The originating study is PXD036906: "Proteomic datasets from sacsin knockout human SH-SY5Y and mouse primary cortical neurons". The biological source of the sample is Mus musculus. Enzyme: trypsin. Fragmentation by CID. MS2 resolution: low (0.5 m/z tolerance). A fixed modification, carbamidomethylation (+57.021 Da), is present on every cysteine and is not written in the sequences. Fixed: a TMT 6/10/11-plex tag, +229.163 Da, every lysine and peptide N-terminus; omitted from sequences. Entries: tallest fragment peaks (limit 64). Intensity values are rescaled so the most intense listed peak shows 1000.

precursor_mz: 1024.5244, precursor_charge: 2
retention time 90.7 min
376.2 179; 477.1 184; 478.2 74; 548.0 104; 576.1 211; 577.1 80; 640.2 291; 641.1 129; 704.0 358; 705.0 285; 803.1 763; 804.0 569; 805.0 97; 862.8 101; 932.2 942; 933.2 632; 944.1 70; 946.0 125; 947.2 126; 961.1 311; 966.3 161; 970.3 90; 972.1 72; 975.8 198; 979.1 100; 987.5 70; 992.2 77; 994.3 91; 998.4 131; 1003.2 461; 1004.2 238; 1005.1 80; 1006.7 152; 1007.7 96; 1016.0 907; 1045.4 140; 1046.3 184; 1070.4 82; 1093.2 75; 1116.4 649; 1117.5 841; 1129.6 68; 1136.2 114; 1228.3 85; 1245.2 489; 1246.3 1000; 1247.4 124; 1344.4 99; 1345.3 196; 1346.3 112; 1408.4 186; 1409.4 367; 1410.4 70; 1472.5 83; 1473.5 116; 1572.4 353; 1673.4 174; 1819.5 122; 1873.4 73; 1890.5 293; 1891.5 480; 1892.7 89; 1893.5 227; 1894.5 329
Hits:
1. GCEQVEAIEYYTK | 99%
Bond coverage: 7 of 12; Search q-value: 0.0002; Taxon: Mus musculus; Precursor neutral mass: 2047.034 Da
Annotation: 376.2 -> y1, 477.1 -> y2, 640.2 -> y3, 1045.4 -> y6, 1116.4 -> y7, 1344.4 -> y9, 1472.5 -> y10, 576.1 -> b3, 704.0 -> b4, 1003.2 -> b7, 1408.4 -> b10, 548.0 -> a3, 803.1 -> b5 or y4, 932.2 -> y5 or b6, 1228.3 -> b9-NH3 or y8-NH3, 1245.2 -> y8 or b9, 478.2 -> y2 13C, 577.1 -> b3 13C, 641.1 -> y3 13C, 1004.2 -> b7 13C